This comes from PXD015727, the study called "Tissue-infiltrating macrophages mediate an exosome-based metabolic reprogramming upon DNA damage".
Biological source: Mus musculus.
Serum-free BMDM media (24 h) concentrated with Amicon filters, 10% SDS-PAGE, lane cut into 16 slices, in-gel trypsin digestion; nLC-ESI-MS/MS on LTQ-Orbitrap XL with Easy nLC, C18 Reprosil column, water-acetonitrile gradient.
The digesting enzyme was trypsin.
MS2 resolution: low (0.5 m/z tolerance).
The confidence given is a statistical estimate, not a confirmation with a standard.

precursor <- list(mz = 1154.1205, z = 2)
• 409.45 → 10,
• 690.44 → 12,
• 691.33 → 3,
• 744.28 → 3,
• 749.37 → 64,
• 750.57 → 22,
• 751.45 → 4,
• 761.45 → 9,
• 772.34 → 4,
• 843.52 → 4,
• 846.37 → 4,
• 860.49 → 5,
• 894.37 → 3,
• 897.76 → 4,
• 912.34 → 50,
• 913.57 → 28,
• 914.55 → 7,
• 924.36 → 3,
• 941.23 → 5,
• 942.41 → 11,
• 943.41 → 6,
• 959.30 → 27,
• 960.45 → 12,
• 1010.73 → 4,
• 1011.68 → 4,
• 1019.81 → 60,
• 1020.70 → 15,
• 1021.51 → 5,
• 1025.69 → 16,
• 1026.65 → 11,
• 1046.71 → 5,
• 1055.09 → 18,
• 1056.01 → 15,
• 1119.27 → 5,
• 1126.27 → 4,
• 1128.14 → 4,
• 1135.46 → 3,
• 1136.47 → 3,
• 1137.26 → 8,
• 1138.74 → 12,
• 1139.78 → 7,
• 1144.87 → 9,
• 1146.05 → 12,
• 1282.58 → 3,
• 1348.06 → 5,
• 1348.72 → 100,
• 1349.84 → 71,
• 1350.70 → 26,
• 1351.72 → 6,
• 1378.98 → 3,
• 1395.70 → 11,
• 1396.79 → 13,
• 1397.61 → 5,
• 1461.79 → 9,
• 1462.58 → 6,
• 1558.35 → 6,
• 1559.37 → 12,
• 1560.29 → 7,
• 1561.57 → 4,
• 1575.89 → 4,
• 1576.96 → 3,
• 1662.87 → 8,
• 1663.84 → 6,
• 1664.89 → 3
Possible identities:
  VVAPFMSNIPLLLYPQDHPR (confidence 99%)
PTMs: none; Theoretical neutral mass: 2306.2245 Da; Error: +0.8 ppm; Share of listed intensity explained: 66%; Backbone bonds with an ion: 11 of 19; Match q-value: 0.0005; Protein match: Prosaposin (Psap, Q61207); Location: 166-185
Peak identities:
y11	1348.72
y11 M+1	1349.84
y6	749.37
y17++	1019.81
y7	912.34
b9	959.30
y18++	1055.09
y8	1025.69
y9	1138.74
b9 M+1	960.45
prec-NH3++	1146.05
y8 M+1	1026.65
b9-NH3	942.41
b13	1395.70
y3	409.45
prec-H2O++	1144.87
y12	1461.79
y14	1662.87
y9 M+1	1139.78
b9-NH3 M+1	943.41
y14 M+1	1663.84
y13	1575.89
b8	846.37
b12	1282.58
y7-H2O	894.37
y13 M+1	1576.96